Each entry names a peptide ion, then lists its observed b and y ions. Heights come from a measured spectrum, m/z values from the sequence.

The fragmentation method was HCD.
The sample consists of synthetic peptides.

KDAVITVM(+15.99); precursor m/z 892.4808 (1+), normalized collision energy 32
166.053 43 y1
244.129 53 b2
265.122 27 y2
315.166 16 b3
366.169 12 y3
414.235 69 b4
479.253 16 y4
527.319 100 b5
628.366 49 b6
727.435 59 b7

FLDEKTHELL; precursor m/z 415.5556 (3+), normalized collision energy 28
132.102 76 y1
245.186 44 y2
261.160 46 b2
370.719 8 y6 2+
374.229 3 y3
376.187 24 b3
435.240 40 y7 2+
436.219 28 b7 2+
492.753 100 y8 2+
500.740 58 b8 2+
505.229 3 b4
511.287 10 y4
549.295 98 y9 2+
557.282 8 b9 2+
612.335 15 y5
740.430 12 y6
869.473 16 y7
871.431 13 b7
984.500 24 y8
1000.473 10 b8

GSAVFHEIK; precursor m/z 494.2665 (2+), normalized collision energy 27
145.061 13 b2
147.113 21 y1
216.098 24 b3
260.197 24 y2
315.166 15 b4
337.187 7 y5 2+
386.721 23 y6 2+
389.239 10 y3
422.240 51 y7 2+
462.235 3 b5
465.756 22 y8 2+
526.298 33 y4
599.294 5 b6
673.367 100 y5
728.336 23 b7
772.435 39 y6
841.420 15 b8
843.472 26 y7

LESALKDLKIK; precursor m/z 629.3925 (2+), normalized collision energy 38
147.113 93 y1
243.134 100 b2
260.197 60 y2
330.166 32 b3
372.753 6 y6 2+
388.292 24 y3
401.203 27 b4
429.295 7 y7 2+
464.813 9 y8 2+
499.798 3 b9 2+
501.376 42 y4
508.329 23 y9 2+
514.287 9 b5
572.850 10 y10 2+
616.403 40 y5
642.382 7 b6
744.498 47 y6
757.409 38 b7
857.582 26 y7
870.493 17 b8
928.619 15 y8
998.588 11 b9
1015.651 36 y9
1111.672 4 b10
1144.694 11 y10

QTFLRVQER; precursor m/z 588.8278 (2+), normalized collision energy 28
175.119 100 y1
230.114 13 b2
304.162 10 y2
432.220 14 y3
474.275 7 y7 2+
501.772 8 b8 2+
524.799 10 y8 2+
531.289 44 y4
646.367 8 b5
873.494 9 b7
1002.537 89 b8

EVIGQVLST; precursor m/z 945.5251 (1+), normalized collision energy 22
229.118 3 b2
342.202 4 b3
399.224 2 b4
419.250 2 y4
527.282 34 b5
547.309 4 y5
604.330 13 y6
626.351 100 b6
717.414 22 y7
739.435 72 b7
826.467 38 b8

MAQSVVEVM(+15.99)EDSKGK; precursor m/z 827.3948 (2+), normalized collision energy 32
147.113 5 y1
203.085 14 b2
204.134 18 y2
331.143 34 b3
332.229 5 y3
418.175 23 b4
419.261 18 y4
517.244 12 b5
534.288 11 y5
569.276 5 y10 2+
616.312 7 b6
618.811 4 y11 2+
662.327 11 y12 2+
663.331 12 y6
726.356 14 y13 2+
745.355 5 b7
761.875 14 y14 2+
810.366 27 y7
909.435 25 y8
1038.477 55 y9
1120.501 4 b10
1137.546 100 y10
1236.614 21 y11
1323.646 39 y12
1451.705 4 y13

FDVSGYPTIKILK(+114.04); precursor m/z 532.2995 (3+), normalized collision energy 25
261.156 30 y1
263.103 86 b2
362.171 21 b3
374.240 10 y2
449.203 8 b4
463.805 100 y7 2+
487.324 5 y3
506.225 5 b5
545.337 16 y8 2+
573.848 6 y9 2+
611.329 3 b11 2+
615.419 11 y4
617.364 34 y10 2+
666.898 30 y11 2+
669.288 10 b6
724.411 8 y12 2+
728.503 11 y5
829.551 14 y6
926.603 84 y7
1089.667 3 y8
1108.567 1 b10
1146.688 3 y9
1221.651 2 b11
1233.720 2 y10

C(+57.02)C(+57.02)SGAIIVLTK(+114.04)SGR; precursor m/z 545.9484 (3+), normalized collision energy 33
175.119 14 y1
232.140 7 y2
319.172 25 y3
321.069 6 b2
331.683 9 y5 2+
388.225 10 y6 2+
408.101 4 b3
437.759 2 y7 2+
465.122 4 b4
536.159 37 b5
561.310 32 y4
649.243 65 b6
662.358 100 y5
762.327 33 b7
775.442 90 y6
861.396 10 b8
874.510 50 y7
987.595 7 y8

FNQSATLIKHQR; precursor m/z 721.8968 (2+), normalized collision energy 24
175.119 22 y1
262.119 15 b2
303.178 25 y2
390.177 17 b3
440.236 100 y3
568.331 96 y4
591.341 69 y10 2+
648.363 30 y11 2+
681.415 28 y5
794.500 27 y6
875.462 17 b8
895.547 57 y7
966.584 49 y8
1053.616 59 y9
1268.675 26 b11

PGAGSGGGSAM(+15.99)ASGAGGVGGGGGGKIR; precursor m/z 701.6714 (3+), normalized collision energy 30
155.081 7 b2
175.119 5 y1
226.119 9 b3
283.140 4 b4
294.185 1 y6 2+
322.696 4 y7 2+
351.206 8 y8 2+
370.172 6 b5
379.717 28 y9 2+
427.194 4 b6
429.251 9 y10 2+
457.762 9 y11 2+
486.273 14 y12 2+
521.791 5 y13 2+
530.341 3 y5
541.237 2 b8
550.302 7 y14 2+
587.362 5 y6
593.818 5 y15 2+
628.269 4 b9
629.337 4 y16 2+
644.384 9 y7
699.306 12 b10
701.405 19 y8
738.373 1 y18 2+
758.427 100 y9
810.400 2 y20 2+
838.910 3 y21 2+
846.341 10 b11
857.495 9 y10
867.421 8 y22 2+
910.937 4 y23 2+
914.517 12 y11
917.378 9 b12
939.448 7 y24 2+
971.538 29 y12
974.966 4 y25 2+
1003.477 8 y26 2+
1004.410 6 b13
1042.575 5 y13
1061.432 6 b14
1099.597 10 y14
1132.469 5 b15
1189.490 1 b16
1246.512 10 b17
1257.666 2 y16
1345.580 3 b18

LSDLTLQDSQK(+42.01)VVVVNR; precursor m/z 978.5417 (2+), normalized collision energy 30
175.119 16 y1
201.123 10 b2
289.162 65 y2
316.150 59 b3
388.230 95 y3
429.234 14 b4
487.299 100 y4
530.282 31 b5
586.367 79 y5
643.366 10 b6
685.436 39 y6
771.425 3 b7
855.541 32 y7
886.452 4 b8
983.600 15 y8
1070.632 71 y9
1185.659 92 y10
1271.648 4 b11
1313.717 93 y11
1426.801 41 y12
1527.849 20 y13

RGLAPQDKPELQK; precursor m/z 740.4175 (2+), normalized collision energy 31
147.113 6 y1
275.171 20 y2
327.214 4 b3
388.255 26 y3
398.251 51 b4
546.793 5 b10 2+
603.336 17 b11 2+
614.351 48 y5
623.362 15 b6
667.365 33 b12 2+
738.389 100 b7
742.446 47 y6
866.484 66 b8
1082.584 14 y9
1092.580 29 b10
1205.664 33 b11
1323.727 3 y12
1333.722 4 b12